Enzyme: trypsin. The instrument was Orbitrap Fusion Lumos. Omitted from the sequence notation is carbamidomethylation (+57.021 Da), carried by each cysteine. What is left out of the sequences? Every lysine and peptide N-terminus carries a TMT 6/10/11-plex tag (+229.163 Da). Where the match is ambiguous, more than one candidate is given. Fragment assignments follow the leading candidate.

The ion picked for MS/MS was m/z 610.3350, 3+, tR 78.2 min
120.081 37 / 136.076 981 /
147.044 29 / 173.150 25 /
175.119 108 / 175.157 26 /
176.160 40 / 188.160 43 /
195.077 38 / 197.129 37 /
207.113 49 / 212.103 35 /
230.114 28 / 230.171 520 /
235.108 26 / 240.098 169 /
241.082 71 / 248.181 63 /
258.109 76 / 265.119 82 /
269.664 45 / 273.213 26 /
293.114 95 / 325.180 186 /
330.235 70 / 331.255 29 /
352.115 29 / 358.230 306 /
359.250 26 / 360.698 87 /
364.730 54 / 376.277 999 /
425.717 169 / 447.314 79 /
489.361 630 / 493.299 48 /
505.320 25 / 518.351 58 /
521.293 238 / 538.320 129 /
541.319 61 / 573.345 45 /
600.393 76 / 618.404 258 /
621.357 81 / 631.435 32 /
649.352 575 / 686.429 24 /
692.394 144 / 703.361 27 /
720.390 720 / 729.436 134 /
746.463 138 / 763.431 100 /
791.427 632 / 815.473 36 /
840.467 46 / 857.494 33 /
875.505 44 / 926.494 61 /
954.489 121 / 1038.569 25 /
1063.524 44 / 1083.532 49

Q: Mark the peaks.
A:
Imm-Y	136.076
int AY-CO	207.113
int EQ-CO	230.114
intact tag	230.171
int AY	235.108
int EQ-H2O	240.098
int EQ	258.109
int YE-CO	265.119
int YE	293.114
a1	330.235
b1	358.230
y1-NH3	359.250
y4-H2O^2	364.730
y1	376.277
y2	489.361
a2	493.299
b2	521.293
y3-H2O	600.393
y3	618.404
a3	621.357
b3	649.352
a4	692.394
b4-NH3	703.361
b4	720.390
y4-NH3	729.436
y4	746.463
a5	763.431
b5	791.427
y5-H2O	857.494
y5	875.505
a6	926.494
b6	954.489
y6	1038.569
b7	1083.532

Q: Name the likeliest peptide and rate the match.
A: QYQAAYEQELK, probability 0.99

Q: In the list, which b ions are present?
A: b1, b2, b3, b4, b5, b6 and b7.

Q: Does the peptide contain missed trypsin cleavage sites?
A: Zero.

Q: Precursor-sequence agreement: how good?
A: The m/z should be 610.3330 in theory, so the error is +3.2 ppm.

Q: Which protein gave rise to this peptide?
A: Annexin A3 (Anxa3, O35639), residues 59 to 69.